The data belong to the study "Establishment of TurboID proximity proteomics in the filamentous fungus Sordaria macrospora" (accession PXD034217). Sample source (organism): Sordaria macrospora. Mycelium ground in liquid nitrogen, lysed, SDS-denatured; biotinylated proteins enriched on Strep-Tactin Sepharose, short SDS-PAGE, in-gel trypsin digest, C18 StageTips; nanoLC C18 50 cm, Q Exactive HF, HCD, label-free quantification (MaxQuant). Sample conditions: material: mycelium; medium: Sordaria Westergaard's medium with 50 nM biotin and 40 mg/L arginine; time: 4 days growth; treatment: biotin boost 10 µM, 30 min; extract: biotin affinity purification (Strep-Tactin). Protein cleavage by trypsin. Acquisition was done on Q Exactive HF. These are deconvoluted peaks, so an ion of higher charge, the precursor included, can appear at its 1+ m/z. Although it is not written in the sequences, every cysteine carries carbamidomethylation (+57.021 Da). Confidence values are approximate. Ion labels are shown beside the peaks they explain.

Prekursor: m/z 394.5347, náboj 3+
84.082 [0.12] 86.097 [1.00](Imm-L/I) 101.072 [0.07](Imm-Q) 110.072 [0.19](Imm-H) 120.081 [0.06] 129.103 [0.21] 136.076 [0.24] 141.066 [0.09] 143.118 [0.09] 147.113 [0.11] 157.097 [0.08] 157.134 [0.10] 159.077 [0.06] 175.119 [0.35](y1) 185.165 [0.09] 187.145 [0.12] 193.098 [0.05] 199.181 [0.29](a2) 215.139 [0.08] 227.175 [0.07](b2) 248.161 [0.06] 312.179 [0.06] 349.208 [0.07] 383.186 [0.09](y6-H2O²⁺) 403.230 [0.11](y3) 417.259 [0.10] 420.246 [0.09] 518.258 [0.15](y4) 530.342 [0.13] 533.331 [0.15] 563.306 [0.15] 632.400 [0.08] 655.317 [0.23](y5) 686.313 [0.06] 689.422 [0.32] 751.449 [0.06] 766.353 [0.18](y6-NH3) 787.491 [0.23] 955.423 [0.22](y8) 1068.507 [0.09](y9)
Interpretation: ILGDQHDIDR - 99%
Modifications: none
Elemental formula: C49H80N16O18
Precursor error: -1.2 ppm
Bond coverage: 6 of 9
Precursor neutral mass: 1180.582 Da
Peptide ends: one end was not made by the enzyme